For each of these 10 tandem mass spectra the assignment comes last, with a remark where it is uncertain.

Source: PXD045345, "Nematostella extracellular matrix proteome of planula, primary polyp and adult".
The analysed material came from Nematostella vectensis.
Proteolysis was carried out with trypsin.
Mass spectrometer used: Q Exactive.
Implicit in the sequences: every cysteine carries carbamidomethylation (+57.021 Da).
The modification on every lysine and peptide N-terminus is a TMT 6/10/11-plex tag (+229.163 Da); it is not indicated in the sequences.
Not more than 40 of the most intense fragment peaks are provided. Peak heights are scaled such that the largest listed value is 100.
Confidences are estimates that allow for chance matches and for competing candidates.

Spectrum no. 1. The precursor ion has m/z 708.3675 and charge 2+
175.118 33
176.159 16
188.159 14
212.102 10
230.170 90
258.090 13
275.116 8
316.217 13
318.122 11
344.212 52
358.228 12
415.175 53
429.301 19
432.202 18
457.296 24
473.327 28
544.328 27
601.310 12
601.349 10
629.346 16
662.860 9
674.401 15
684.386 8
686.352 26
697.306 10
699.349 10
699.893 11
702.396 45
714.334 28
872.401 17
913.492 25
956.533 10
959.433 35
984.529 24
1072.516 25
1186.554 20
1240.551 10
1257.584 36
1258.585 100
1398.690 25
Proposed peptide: NLSGTPNAPCR
Posterior probability: 0.99
Intensity explained: 64%
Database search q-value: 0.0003
Order not fixed by the main ion series: P6-N7, P9-C10
Fragment assignments:
- cleaved tag, 230.170
- y3-NH3+, 415.175
- b1+, 344.212
- b5+, 702.396
- y9+, 959.433
- y1+, 175.118
- y6+, 714.334
- b3+, 544.328
- b7+, 913.492
- y10+, 1072.516
- b2+, 457.296
- b8+, 984.529
- a2+, 429.301
- y3+, 432.202
- y8+, 872.401
- a5+, 674.401
- int. PC, 258.090
- a1+, 316.217
- y2-NH3+, 318.122
- b4+, 601.349
- y6-NH3+, 697.306
- a8+, 956.533
- int. PN, 212.102
- b5-H2O+, 684.386

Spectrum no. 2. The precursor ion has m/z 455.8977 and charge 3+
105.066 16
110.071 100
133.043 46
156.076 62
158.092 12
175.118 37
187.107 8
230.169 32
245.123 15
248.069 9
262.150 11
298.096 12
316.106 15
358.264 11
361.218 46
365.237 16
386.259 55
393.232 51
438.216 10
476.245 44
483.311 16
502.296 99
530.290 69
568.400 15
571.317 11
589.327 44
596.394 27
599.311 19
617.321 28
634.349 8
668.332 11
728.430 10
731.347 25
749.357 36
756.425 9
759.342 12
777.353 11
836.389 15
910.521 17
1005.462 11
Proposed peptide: YHSCLDVSR
Posterior probability: 0.99
Intensity explained: 73%
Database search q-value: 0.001
Order not fixed by the main ion series: none
Fragment assignments:
- imm(H), 110.071
- a2+, 502.296
- b2+, 530.290
- b1+, 393.232
- imm(C(cam)), 133.043
- y3+, 361.218
- y5+, 589.327
- y4+, 476.245
- y1+, 175.118
- y6+, 749.357
- cleaved tag, 230.169
- b3+, 617.321
- y6-H2O+, 731.347
- b3-H2O+, 599.311
- a1+, 365.237
- y7+, 836.389
- y2-NH3+, 245.123
- b4-H2O+, 759.342
- y1-NH3+, 158.092
- y2+, 262.150
- b4+, 777.353
- y5-H2O+, 571.317
- b6+, 1005.462
- int. SC, 248.069
- int. VS, 187.107

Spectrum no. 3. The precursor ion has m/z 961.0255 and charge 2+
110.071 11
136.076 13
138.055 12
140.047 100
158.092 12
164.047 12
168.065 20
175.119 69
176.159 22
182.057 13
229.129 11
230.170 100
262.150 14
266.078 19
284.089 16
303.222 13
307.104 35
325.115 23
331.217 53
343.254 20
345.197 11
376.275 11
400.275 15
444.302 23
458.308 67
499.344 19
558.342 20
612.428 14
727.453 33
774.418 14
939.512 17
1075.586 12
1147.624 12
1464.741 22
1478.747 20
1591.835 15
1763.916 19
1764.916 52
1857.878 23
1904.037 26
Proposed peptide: TINSESTITTADIVAR
Posterior probability: 0.90
Intensity explained: 39%
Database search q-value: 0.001
Order not fixed by the main ion series: S4-E5, S6-I8, T9-D12, I13-A15
Fragment assignments:
- cleaved tag, 230.170
- y1+, 175.119
- y4+, 458.308
- b1+, 331.217
- b2+, 444.302
- b3+, 558.342
- b5+, 774.418
- a1+, 303.222
- b8+, 1075.586
- y11+, 1147.624
- y1-NH3+, 158.092
- y2-NH3+, 229.129

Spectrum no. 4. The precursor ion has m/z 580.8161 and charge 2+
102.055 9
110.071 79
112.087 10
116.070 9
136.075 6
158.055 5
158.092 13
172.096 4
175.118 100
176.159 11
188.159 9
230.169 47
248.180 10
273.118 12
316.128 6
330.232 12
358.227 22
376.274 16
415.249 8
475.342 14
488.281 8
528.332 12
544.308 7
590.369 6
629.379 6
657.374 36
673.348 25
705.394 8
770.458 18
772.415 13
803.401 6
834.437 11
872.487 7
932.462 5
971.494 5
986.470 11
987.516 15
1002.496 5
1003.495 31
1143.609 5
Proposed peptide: QWEVVDR
Posterior probability: 0.98
Intensity explained: 44%
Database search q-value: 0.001
Order not fixed by the main ion series: V5-D6
Fragment assignments:
- y1+, 175.118
- cleaved tag, 230.169
- b3+, 673.348
- b1+, 358.227
- b4+, 772.415
- y1-NH3+, 158.092
- y2-NH3+, 273.118
- a1+, 330.232
- imm(R-NH3), 112.087
- imm(E), 102.055
- y4+, 488.281
- b2+, 544.308
- y6+, 803.401

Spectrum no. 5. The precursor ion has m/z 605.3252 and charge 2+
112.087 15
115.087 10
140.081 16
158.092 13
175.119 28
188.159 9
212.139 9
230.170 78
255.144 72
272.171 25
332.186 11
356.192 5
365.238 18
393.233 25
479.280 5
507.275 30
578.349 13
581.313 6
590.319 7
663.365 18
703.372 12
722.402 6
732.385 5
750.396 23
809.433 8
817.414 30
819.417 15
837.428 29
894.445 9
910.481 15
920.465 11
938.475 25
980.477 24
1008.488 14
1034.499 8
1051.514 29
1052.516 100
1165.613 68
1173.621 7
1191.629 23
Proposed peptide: YNVGSSTPR
Posterior probability: 0.99
Intensity explained: 60%
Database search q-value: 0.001
Order not fixed by the main ion series: V3-G4
Fragment assignments:
- cleaved tag, 230.170
- y2-NH3+, 255.144
- y8+, 817.414
- b2+, 507.275
- b6+, 837.428
- y1+, 175.119
- y2+, 272.171
- b7+, 938.475
- b1+, 393.233
- b5+, 750.396
- a1+, 365.238
- b4+, 663.365
- a7+, 910.481
- imm(R-NH3), 112.087
- b6-H2O+, 819.417
- a3+, 578.349
- y1-NH3+, 158.092
- y7+, 703.372
- b7-H2O+, 920.465
- a6+, 809.433
- a5+, 722.402
- b5-H2O+, 732.385
- a2+, 479.280
- y3-NH3+, 356.192

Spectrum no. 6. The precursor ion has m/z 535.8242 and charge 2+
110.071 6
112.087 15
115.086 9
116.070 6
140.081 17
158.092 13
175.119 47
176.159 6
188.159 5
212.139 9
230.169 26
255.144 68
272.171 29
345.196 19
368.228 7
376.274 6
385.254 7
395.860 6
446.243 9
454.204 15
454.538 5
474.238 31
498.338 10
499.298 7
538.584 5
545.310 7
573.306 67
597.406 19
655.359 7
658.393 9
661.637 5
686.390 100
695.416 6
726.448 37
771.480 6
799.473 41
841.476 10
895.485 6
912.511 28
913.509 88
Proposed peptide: DEVLLPR
Posterior probability: 0.50
Runners-up: DEVILPR, probability 0.50
I/L variants: identical fragment masses.
Fragment assignments (first sequence):
- b4+, 686.390
- y2-NH3+, 255.144
- b3+, 573.306
- y1+, 175.119
- b5+, 799.473
- y6+, 726.448
- b2+, 474.238
- y2+, 272.171
- cleaved tag, 230.169
- b1+, 345.196
- y5+, 597.406
- imm(R-NH3), 112.087
- y1-NH3+, 158.092
- y4+, 498.338
- a4+, 658.393
- a2+, 446.243
- y3+, 385.254
- a3+, 545.310
- y3-NH3+, 368.228
- a5+, 771.480

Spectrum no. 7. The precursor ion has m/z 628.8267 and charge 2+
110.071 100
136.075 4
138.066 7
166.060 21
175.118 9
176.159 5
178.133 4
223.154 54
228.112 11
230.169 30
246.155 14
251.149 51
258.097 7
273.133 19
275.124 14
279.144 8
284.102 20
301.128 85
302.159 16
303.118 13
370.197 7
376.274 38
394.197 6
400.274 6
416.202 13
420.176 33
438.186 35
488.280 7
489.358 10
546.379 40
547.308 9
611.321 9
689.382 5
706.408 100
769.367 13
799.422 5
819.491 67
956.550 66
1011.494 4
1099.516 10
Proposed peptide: FYNDLEAR
Posterior probability: 0.90
Intensity explained: 10%
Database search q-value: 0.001
Order not fixed by the main ion series: F1-N3, L5-E6
Fragment assignments:
- cleaved tag, 230.169
- y5++, 302.159
- y2+, 246.155
- b4+, 769.367
- y1+, 175.118
- y4+, 488.280
- imm(Y), 136.075
- b6+, 1011.494

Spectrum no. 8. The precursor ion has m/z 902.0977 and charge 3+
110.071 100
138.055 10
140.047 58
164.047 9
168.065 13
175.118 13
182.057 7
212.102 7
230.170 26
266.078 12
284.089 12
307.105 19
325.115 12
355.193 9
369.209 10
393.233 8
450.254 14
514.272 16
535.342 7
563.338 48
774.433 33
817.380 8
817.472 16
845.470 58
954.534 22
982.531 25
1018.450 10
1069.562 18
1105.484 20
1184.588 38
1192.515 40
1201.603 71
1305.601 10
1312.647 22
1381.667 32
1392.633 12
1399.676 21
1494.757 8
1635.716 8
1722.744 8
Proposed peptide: YGLPNAHSDQSISSSNTDSPAGNR
Posterior probability: 0.99
Intensity explained: 73%
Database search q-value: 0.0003
Order not fixed by the main ion series: P4-N5, S15-N16, T17-S19, P20-N23
Fragment assignments:
- imm(H), 110.071
- b6+, 845.470
- b3+, 563.338
- y12+, 1192.515
- b9+, 1184.588
- b5+, 774.433
- b11-H2O+, 1381.667
- cleaved tag, 230.170
- b7+, 982.531
- b10+, 1312.647
- a7+, 954.534
- b11+, 1399.676
- y11+, 1105.484
- b8+, 1069.562
- a6+, 817.472
- y5+, 514.272
- b2+, 450.254
- y1+, 175.118
- y14+, 1392.633
- y10+, 1018.450
- y13+, 1305.601
- b12-H2O+, 1494.757
- y17+, 1722.744
- b1+, 393.233
- y8+, 817.380
- y16+, 1635.716
- a3+, 535.342
- int. PN, 212.102

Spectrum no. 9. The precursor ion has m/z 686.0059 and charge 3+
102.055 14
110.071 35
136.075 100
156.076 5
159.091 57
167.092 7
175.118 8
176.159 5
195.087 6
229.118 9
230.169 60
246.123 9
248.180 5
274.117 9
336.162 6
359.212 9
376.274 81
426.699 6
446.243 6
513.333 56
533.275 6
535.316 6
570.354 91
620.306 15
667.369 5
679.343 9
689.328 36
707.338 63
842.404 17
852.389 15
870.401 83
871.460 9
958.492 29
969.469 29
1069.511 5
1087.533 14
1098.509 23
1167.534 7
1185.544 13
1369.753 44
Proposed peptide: ESSSSYVESWDGHK
Posterior probability: 0.99
Intensity explained: 91%
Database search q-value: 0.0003
Order not fixed by the main ion series: W10-D11
Fragment assignments:
- imm(Y), 136.075
- y3+, 570.354
- b6+, 870.401
- y1+, 376.274
- b5+, 707.338
- cleaved tag, 230.169
- imm(W), 159.091
- y2+, 513.333
- b5-H2O+, 689.328
- imm(H), 110.071
- b7+, 969.469
- y6+, 958.492
- b8+, 1098.509
- a6+, 842.404
- b6-H2O+, 852.389
- b4+, 620.306
- imm(E), 102.055
- y7+, 1087.533
- b9+, 1185.544
- b1+, 359.212
- int. SW, 274.117
- y5+, 871.460
- a5+, 679.343
- int. SW-CO, 246.123
- int. VE, 229.118
- b9-H2O+, 1167.534
- int. GH-CO, 167.092
- b3+, 533.275
- b2+, 446.243
- int. GH, 195.087
- y4-H2O+, 667.369

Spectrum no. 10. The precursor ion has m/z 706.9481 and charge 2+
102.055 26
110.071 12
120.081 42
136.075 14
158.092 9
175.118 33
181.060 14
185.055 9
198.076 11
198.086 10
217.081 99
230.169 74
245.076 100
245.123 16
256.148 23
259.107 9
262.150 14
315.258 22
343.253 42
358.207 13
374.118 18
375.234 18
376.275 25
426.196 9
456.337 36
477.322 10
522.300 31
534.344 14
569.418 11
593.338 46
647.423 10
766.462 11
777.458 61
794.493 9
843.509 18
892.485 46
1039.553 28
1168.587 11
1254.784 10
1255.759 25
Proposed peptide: LIYFIGTK
Posterior probability: 0.99
Intensity explained: 30%
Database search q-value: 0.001
Order not fixed by the main ion series: none
Fragment assignments:
- cleaved tag, 230.169
- b1+, 343.253
- imm(F), 120.081
- b2+, 456.337
- y1+, 376.275
- a1+, 315.258
- y3+, 534.344
- imm(Y), 136.075
- b4+, 766.462
- y4+, 647.423
- y2+, 477.322
- y5+, 794.493